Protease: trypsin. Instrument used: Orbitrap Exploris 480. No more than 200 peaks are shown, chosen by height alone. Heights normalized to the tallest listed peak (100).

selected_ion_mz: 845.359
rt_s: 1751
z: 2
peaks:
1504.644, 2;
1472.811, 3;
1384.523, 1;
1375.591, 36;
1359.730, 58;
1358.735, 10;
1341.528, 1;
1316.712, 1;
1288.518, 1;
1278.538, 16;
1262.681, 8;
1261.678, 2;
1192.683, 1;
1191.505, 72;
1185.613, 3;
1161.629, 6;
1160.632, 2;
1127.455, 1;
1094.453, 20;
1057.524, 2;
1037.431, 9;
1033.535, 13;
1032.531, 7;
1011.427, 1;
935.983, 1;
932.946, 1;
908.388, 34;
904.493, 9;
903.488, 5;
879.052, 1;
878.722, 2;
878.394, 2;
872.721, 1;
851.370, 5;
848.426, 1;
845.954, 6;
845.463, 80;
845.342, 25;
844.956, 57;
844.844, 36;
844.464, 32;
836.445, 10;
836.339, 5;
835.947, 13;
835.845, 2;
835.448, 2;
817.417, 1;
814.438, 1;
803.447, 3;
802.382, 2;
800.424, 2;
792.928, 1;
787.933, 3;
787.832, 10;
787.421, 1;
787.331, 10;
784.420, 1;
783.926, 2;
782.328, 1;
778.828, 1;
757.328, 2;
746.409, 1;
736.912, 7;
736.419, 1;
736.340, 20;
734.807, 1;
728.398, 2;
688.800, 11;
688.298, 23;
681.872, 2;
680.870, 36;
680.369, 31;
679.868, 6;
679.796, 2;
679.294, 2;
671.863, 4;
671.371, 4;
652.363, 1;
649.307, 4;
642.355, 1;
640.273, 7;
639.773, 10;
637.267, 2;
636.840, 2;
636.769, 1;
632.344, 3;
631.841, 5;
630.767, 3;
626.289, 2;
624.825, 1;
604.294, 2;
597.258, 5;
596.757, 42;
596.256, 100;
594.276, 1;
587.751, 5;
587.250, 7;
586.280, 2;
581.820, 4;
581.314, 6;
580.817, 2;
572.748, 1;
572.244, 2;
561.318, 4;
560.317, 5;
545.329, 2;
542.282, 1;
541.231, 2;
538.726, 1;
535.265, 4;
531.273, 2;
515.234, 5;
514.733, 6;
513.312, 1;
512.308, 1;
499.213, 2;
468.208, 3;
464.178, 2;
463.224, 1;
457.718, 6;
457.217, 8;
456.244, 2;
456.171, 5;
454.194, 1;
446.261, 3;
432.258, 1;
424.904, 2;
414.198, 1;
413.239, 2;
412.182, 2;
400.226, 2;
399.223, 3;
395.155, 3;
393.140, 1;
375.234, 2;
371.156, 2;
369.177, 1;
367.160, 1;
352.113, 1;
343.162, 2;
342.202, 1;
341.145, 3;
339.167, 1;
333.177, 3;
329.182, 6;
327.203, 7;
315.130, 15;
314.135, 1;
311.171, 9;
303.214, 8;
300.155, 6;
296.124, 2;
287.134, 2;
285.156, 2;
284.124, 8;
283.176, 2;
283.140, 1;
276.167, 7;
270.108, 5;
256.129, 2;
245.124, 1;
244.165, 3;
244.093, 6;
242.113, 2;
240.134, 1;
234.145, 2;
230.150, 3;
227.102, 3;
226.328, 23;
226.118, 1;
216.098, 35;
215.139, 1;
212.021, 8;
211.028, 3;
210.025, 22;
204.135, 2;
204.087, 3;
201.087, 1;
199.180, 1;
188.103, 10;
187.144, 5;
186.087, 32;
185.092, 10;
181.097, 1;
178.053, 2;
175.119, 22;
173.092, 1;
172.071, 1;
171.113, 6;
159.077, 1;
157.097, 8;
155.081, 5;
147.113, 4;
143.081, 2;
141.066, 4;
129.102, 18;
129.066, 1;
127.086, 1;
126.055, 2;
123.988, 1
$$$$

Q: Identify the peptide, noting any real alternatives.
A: ANEPSPGEGDSNC[Carbamidomethyl]VTR
Reliability: confident
Competing matches: none found

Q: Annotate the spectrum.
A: y(11) (1191.505) | y(13) (1375.591) | y(8) (908.388) | b(2) (186.087) | y(13)(2+) (688.298) | y(1) (175.119) | y(6) (736.340) | y(10) (1094.453) | y(12) (1278.538) | b(3) (315.130) | y(13)(2+) isotope (688.800) | int. PS (185.092) | y(12)(2+) (639.773) | y(9) (1037.431) | int. PGE (284.124) | int. PS-CO (157.097) | y(11)-H2O(2+) (587.250) | y(12)(2+) isotope (640.273) | y(2) (276.167) | int. NE (244.093) | y(11)-H2O(2+) isotope (587.751) | int. PGEGD (456.171) | int. PG (155.081) | y(7) (851.370) | y(5) (649.307) | y(4) (535.265) | int. EP (227.102) | int. PSPGE (468.208) | y(12)-H2O(2+) (630.767) | b(4)-NH3 (395.155) | int. NEP (341.145) | a(3) (287.134) | y(13)-H2O(2+) (679.294) | b(5) (499.213) | y(13)-H2O(2+) isotope (679.796) | int. SPG (242.113) | y(3) (375.234) | int. EPS-H2O (296.124) | y(14) (1504.644) | b(4) (412.182) | int. SPGE (371.156) | int. EPS (314.135) | y(10)-H2O(2+) (538.726) | b(8) (782.328) | int. PSPG (339.167) | int. PG-CO (127.086)
Probably co-isolated: NTLPTKETIEQEKR/2 at m/z 843.95, with b(2) (216.098) | y(2) (303.214) | b(3) (329.182) | y(3) (432.258) | y(4) (560.317) | b(7) (784.420) | y(7) (903.488) | y(8) (1032.531) | y(9) (1160.632) | y(10) (1261.678) | y(11) (1358.735)